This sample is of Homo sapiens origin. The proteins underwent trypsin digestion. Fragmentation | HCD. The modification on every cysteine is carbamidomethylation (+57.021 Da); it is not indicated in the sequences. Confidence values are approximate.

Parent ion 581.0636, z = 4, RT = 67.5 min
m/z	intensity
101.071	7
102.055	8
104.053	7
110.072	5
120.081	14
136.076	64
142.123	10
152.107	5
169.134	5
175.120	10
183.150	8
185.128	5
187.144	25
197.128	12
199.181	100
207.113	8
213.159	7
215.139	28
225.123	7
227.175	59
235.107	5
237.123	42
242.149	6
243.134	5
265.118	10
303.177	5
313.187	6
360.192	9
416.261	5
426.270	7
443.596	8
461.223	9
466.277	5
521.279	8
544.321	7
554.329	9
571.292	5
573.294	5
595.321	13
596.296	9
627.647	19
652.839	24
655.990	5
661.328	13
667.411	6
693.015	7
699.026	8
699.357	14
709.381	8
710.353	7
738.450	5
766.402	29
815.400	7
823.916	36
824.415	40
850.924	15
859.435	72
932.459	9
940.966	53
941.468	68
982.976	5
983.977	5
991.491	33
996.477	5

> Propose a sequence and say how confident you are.
LLLTYADNILRNPNDEKYR - 99%

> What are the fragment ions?
199.181: a2; 859.435: y14^2+; 941.468: y15^2+ iso1; 136.076: Imm-Y; 227.175: b2; 940.966: y15^2+; 237.123: TY-CO internal; 824.415: y13^2+ iso1; 823.916: y13^2+; 991.491: y16^2+; 766.402: y12^2+; 215.139: LT internal; 187.144: LT-CO internal; 652.839: y10^2+; 627.647: y15^3+; 850.924: y14-NH3^2+; 699.357: y17^3+ iso1; 595.321: y4; 661.328: y16^3+; 197.128: LT-H2O internal; 265.118: TY internal; 175.120: y1; 932.459: y15-NH3^2+; 461.223: y7^2+; 596.296: y9^2+; 207.113: YA-CO internal; 102.055: Imm-E; 709.381: y11^2+; 699.026: y17^3+; 815.400: y13-NH3^2+; 710.353: y5; 573.294: y14^3+; 235.107: YA internal; 982.976: y16-NH3^2+; 466.277: y3